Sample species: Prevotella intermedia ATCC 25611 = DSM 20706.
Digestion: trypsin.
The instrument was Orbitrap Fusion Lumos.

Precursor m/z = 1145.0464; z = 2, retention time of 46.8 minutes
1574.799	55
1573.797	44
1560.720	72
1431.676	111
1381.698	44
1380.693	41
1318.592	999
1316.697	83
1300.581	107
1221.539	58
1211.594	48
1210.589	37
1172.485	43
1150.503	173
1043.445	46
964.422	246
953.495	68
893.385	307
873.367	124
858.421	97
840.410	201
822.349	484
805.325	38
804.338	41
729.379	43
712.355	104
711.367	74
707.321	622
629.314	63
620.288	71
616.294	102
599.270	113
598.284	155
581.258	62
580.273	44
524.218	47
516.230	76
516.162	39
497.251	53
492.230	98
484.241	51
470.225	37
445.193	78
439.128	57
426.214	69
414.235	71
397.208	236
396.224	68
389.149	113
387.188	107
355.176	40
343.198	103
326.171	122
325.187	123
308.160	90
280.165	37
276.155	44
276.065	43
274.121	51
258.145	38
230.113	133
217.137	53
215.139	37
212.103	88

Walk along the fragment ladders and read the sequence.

For the precursor at m/z 1145.0464 in charge state 2+, the neutral mass is 2288.078 Da.

y series, reading in from the C-terminus, initial value water plus a proton (19.018):
y2 276.155: +257.137 = a gap consistent with E + K, or R + T
y4 492.230: +216.075 = a gap consistent with D + T, or E + S
y5 620.288: +128.058 = Q
y6 707.321: +87.033 = S
y7 822.349: +115.028 = possibly D
y8 893.385: +71.036 = A
y9 964.422: +71.037 = A
y10 1150.503: +186.081 = W
y11 1221.539: +71.036 = A
y12 1318.592: +97.053 = P
y13 1431.676: +113.084 = L/I
y14 1560.720: +129.044 = E
From the last y ion to the intact peptide (MH+): 728.37 = a gap (residues unknown)

The b series is read from the N-terminus and starts from a proton (1.007):
b2 230.113: +229.106 = a gap consistent with Q + T
b3 343.198: +113.085 = L/I
b4 414.235: +71.037 = A
b6 616.294: +202.059 = a gap consistent with A + M, or D + S
b7 729.379: +113.085 = L/I
b8 858.421: +129.042 = E

The steps fix [229.106 Da]LA[202.059 Da]LELPAWAA[115.028 Da]SQ[216.075 Da][257.137 Da], where a mass stands for residues that they leave open. I and L are not distinguished.

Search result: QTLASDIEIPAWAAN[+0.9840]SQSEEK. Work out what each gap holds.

229.106 = QT (calculated 229.106)
202.059 = SD (calculated 202.059)
115.028 = N[+0.9840] (calculated 115.027)
216.075 = SE (calculated 216.075)
257.137 = EK (calculated 257.138)
Calculated mass 2288.081 Da; observed 2288.078 Da.

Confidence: 99%
Explained peaks: 212.103 -> b2-H2O; 215.139 -> internal-TL; 230.113 -> b2; 258.145 -> y2-H2O; 276.155 -> y2; 325.187 -> b3-H2O; 326.171 -> b3-NH3; 343.198 -> b3; 355.176 -> internal-PAW; 387.188 -> y3-H2O; 396.224 -> b4-H2O; 397.208 -> b4-NH3; 414.235 -> b4; 426.214 -> internal-PAWA; 445.193 -> internal-SDIE; 484.241 -> b5-NH3; 492.230 -> y4; 497.251 -> internal-PAWAA; 598.284 -> b6-H2O; 599.270 -> b6-NH3; 616.294 -> b6; 620.288 -> y5; 707.321 -> y6; 711.367 -> b7-H2O; 712.355 -> b7-NH3; 729.379 -> b7; 804.338 -> y7-H2O; 805.325 -> y7-NH3; 822.349 -> y7; 840.410 -> b8-H2O; 858.421 -> b8; 893.385 -> y8; 953.495 -> b9-H2O; 964.422 -> y9; 1150.503 -> y10; 1221.539 -> y11; 1300.581 -> y12-H2O; 1318.592 -> y12; 1431.676 -> y13; 1560.720 -> y14